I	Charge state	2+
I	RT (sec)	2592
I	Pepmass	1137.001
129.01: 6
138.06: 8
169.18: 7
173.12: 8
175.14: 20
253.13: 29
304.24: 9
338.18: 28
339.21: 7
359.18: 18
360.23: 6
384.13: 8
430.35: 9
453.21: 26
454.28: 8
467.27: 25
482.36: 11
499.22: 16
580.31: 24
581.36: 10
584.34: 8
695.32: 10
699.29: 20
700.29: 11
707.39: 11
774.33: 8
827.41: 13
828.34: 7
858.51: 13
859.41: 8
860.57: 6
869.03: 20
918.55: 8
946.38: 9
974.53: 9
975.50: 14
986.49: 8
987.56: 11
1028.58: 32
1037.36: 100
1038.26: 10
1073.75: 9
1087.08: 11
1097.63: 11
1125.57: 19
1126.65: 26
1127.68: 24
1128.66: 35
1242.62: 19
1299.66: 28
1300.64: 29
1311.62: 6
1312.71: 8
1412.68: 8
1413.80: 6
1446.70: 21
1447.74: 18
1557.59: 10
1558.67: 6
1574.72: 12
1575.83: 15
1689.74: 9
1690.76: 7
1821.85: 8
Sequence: TVHDMDQFGQQQYDIYER
Estimated confidence: confident, 99%
Calculated mass: 2271.9855 Da
Matched intensity: 51%
Bonds covered: 15 of 17
Neutral mass: 2271.987 Da
Order taken from the database: T1-V2
Fragment annotation:
173.12 a2
175.14 y1
304.24 y2
338.18 b3
453.21 b4
454.28 b4 iso1
467.27 y3
580.31 y4
581.36 y4 iso1
584.34 b5
695.32 y5
699.29 b6
700.29 b6 iso1
827.41 b7
828.34 b7 iso1
858.51 y6
859.41 y6 iso1
946.38 a8
974.53 b8
986.49 y7
1037.36 y16++
1242.62 y9
1299.66 y10
1446.70 y11
1447.74 y11 iso1
1574.72 y12
1689.74 y13
1690.76 y13 iso1

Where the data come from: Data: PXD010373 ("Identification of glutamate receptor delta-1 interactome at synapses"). Derived from Mus musculus. The study maps proteins that bind the glutamate receptor delta-1 (GluD1) at developing synapses, to explain how it organises inhibitory synapses. GluD1 was immunoprecipitated from synaptic membrane fractions of postnatal day 15 mouse brains in three independent replicates, each compared with a control pull-down using total rabbit IgG. Conditions of this sample: strain: Swiss; material: brain synaptic membrane fraction; time: postnatal day 15; extract: immunoprecipitation, on-bead tryptic digest. Proteins were subjected to digestion with trypsin. Tandem mass spectra were obtained on Orbitrap Fusion Lumos by means of HCD fragmentation. The fragment scans are low resolution (about ±0.5 m/z).